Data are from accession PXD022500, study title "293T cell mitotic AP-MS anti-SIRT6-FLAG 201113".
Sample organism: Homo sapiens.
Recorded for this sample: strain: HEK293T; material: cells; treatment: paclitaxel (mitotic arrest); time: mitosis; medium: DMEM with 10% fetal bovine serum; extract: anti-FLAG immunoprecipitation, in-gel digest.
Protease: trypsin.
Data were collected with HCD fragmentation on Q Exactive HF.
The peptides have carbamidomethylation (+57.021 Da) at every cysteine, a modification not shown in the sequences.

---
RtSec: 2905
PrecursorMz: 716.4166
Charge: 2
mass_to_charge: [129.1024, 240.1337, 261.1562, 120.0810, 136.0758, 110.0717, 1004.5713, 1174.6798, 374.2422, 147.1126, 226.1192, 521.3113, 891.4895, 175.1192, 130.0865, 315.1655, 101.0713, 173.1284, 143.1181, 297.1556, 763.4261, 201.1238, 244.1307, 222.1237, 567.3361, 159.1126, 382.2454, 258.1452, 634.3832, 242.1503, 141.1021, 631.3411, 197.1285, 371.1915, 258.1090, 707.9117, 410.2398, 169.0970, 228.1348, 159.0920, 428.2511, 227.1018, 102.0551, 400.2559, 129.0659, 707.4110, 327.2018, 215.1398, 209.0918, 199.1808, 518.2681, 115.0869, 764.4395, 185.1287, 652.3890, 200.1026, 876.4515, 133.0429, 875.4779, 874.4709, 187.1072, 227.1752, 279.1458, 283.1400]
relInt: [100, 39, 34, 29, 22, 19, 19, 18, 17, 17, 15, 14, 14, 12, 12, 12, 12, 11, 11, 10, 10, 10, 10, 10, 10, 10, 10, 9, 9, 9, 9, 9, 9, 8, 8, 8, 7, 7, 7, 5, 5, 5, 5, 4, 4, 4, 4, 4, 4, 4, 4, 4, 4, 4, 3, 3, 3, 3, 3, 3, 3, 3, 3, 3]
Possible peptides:
1. EKGILQELFLNK (near certain)
Modifications: none
Calculated mass: 1430.8133 Da
From protein: Serine/threonine-protein phosphatase 1 regulatory subunit 10 (PPP1R10, Q96QC0)
Position in protein: 490-501
Order taken from the database: E1-K2
Peak identities: 147.11 y1; 261.16 y2; 374.24 y3; 521.31 y4; 634.38 y5; 763.43 y6; 891.49 y7; 1004.57 y8; 1174.68 y10; 258.15 b2; 315.17 b3; 428.25 b4; 129.10 y1-H2O; 130.09 y1-NH3; 244.13 y2-NH3; 874.47 y7-NH3; 240.13 b2-H2O; 297.16 b3-H2O; 410.24 b4-H2O; 102.06 a1; 400.26 a4; 707.41 precursor-H2O^2; 707.91 precursor-NH3^2; 199.18 int IL-CO; 227.18 int IL; 228.13 int LN; 242.15 int LQ; 258.11 int QE; 371.19 int LQE; 101.07 immonium Q; 120.08 immonium F; 875.48 y7-NH3 M+1